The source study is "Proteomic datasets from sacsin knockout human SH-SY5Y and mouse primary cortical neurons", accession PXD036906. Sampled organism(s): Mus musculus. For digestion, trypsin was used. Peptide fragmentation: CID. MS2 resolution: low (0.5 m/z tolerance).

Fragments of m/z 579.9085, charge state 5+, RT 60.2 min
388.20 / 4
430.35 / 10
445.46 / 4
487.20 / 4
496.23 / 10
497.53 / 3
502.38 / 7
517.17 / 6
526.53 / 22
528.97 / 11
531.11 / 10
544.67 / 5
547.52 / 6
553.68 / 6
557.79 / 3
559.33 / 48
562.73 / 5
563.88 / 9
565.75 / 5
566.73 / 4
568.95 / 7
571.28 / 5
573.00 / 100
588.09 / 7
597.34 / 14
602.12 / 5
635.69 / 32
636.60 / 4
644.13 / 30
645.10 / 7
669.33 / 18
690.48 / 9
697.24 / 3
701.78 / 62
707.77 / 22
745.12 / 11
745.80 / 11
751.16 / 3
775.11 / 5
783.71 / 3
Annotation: 602.12 (y3), 597.34 (y13³⁺), 635.69 (y14³⁺), 669.33 (y15³⁺), 707.77 (y16³⁺), 528.97 (b3), 644.13 (b4), 775.11 (b5), 496.23 (b7²⁺), 701.78 (b11²⁺), 645.10 (b4 13C)
Potential peptides:
- [TMT6plex]-AEVDMDTDAPQVSHK[TMT6plex]PGGEPK[TMT6plex] (confidence 0.90)
Mods: a TMT 6/10/11-plex tag on the N-terminus, a TMT 6/10/11-plex tag on K15 and a TMT 6/10/11-plex tag on K21; Chemical formula: C116[13C]12H206N29[15N]3O41S; Calculated monoisotopic mass: 2894.5053 Da; Mass error: +0.3 ppm; Share of listed intensity explained: 40%; Cleavages seen: 8 of 20; Source protein: Cytoplasmic dynein 1 heavy chain 1 (Dync1h1, Q9JHU4); Species: Mus musculus; Residues whose order the peaks leave open: A1-V3, A9-Q11, V12-G18, E19-K21